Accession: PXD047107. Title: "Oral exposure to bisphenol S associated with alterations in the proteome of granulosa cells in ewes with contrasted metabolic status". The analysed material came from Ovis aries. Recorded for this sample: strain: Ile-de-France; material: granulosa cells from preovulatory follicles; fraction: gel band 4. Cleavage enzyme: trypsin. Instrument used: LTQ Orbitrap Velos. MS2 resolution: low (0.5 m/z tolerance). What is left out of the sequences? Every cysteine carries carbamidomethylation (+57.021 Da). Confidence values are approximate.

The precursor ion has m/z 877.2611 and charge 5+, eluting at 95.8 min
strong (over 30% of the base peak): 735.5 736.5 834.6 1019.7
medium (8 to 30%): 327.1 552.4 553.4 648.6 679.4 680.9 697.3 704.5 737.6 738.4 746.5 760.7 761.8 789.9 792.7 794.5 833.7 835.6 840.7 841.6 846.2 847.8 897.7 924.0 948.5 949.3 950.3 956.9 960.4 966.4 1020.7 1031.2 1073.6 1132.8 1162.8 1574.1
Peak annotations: -
Match: no confident match
Measured neutral mass: 4381.269 Da